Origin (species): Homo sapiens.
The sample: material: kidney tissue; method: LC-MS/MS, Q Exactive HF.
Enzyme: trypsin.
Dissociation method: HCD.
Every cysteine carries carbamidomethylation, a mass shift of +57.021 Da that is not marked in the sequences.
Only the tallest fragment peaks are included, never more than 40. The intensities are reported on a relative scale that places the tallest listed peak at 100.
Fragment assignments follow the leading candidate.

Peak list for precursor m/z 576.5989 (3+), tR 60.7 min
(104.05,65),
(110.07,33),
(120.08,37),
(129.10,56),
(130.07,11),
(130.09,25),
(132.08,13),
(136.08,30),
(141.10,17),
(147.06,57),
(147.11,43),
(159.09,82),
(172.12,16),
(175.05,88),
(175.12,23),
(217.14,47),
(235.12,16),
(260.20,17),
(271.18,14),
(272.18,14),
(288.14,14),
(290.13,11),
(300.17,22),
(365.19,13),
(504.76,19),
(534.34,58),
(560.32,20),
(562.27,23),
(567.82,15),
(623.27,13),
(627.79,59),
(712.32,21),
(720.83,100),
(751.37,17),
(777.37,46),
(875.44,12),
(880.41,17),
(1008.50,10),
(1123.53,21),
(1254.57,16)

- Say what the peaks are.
  147.11 (y1+ +K), 365.19 (y3+ +SM), 623.27 (y5+ +EE), 751.37 (y6+ +K), 880.41 (y7+ +E), 1008.50 (y8+ +K), 504.76 (y8++), 1123.53 (y9+ +D), 562.27 (y9++), 1254.57 (y10+ +M), 627.79 (y10++), 720.83 (y11++ +W), 777.37 (y12++ +L), 175.05 (b1+ +[Carbamyl]-M), 288.14 (b2+ +L), 129.10 (y1-H2O+), 130.09 (y1-NH3+), 712.32 (y11-NH3++), 147.06 (a1+), 272.18 (int. LW-CO), 300.17 (int. LW), 104.05 (M immonium), 159.09 (W immonium)

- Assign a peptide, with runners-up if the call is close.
  [Carbamyl]-MLWMDKEKEESMK
Assignment confidence: near certain